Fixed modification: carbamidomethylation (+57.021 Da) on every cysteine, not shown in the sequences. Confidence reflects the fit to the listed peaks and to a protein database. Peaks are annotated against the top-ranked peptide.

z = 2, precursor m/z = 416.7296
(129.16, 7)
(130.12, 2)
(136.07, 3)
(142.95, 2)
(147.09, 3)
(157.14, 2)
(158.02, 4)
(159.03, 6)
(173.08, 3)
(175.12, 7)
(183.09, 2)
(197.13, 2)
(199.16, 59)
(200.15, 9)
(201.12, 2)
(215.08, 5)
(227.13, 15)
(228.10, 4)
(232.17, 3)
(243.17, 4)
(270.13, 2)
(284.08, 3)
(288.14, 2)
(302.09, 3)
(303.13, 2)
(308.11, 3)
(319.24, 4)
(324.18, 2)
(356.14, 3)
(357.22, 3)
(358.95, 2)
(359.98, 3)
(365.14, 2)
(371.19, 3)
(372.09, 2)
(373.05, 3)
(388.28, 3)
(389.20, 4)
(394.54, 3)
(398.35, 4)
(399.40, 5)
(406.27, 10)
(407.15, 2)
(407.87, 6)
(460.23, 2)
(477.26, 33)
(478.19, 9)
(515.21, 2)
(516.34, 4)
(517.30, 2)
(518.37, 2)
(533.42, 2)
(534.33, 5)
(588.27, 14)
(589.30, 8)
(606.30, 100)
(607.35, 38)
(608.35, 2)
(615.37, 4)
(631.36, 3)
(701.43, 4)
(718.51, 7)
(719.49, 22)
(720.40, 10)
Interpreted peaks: y6 at 606.30, a2 at 199.16, y6 iso1 at 607.35, y5 at 477.26, y7 at 719.49, b2 at 227.13, y6-H2O at 588.27, y4 at 406.27, y7 iso1 at 720.40, y5 iso1 at 478.19, y1 at 175.12, y4-NH3 at 389.20, y3 at 319.24, y7-H2O at 701.43, y4-H2O at 388.28, b3 at 356.14, y2 at 232.17, y1-H2O at 157.14, y5-NH3 at 460.23, y4 iso1 at 407.15
Sequence: IIEASSGR, firm, 99%
Modified residues: none; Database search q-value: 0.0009; Observed mass: 831.445 Da; Stretches of unproven order: none

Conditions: Proteolysis was carried out with trypsin. MS instrument: Orbitrap Fusion | fragmentation: HCD. Expect fragment mass errors of up to 0.5 m/z.